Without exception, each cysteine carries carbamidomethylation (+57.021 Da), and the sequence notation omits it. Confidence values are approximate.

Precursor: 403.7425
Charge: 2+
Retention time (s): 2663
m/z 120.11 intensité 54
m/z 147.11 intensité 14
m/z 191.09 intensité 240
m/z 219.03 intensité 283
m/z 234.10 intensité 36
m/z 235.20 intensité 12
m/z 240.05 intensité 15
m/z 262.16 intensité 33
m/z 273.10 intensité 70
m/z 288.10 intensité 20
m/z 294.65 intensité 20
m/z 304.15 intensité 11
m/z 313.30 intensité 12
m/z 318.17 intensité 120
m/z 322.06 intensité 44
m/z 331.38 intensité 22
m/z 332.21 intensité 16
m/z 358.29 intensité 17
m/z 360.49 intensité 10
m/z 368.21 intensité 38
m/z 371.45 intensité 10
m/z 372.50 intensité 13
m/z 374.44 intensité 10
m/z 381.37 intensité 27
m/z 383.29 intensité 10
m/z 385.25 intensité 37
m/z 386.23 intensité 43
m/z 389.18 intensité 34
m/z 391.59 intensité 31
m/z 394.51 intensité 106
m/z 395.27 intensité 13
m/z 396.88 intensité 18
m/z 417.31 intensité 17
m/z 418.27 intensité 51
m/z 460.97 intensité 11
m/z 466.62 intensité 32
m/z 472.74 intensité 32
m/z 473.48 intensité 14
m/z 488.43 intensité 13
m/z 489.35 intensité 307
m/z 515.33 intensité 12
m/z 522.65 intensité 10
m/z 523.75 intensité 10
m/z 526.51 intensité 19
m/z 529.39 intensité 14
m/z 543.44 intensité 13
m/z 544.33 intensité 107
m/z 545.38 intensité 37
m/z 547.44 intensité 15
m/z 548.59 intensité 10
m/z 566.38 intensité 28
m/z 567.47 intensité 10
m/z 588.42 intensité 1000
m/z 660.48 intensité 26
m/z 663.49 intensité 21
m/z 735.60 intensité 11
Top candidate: AFVASAIK, probability 0.99
Theoretical neutral mass: 805.4698 Da
Precursor mass error: +0.8 ppm
Share of listed intensity explained: 70%
Backbone bonds with an ion: 6 of 7
Protein match: pyridoxal kinase (thiD, A0A0H3K777)
Position in protein: 239-246
Taxon: Staphylococcus aureus
Neutral mass: 805.470 Da
Order not fixed by the main ion series: A6-I7
Annotated peaks:
* 120.11 = immonium F
* 191.09 = a2
* 219.03 = b2
* 318.17 = b3
* 331.38 = y3
* 368.21 = y7^2+
* 389.18 = b4
* 394.51 = precursor-H2O^2+
* 418.27 = y4
* 489.35 = y5
* 588.42 = y6
* 660.48 = b7

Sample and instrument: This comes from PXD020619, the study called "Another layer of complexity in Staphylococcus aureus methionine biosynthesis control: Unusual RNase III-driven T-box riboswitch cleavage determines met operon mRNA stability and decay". Taxon: Staphylococcus aureus subsp. aureus str. Newman. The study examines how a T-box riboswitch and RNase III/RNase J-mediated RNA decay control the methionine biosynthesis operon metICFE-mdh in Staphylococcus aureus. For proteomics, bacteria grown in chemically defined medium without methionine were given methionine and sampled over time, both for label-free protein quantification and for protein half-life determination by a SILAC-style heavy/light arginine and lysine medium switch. Protein cleavage by trypsin. Precursor fragmentation: CID. Fragment tolerance: 0.5 m/z.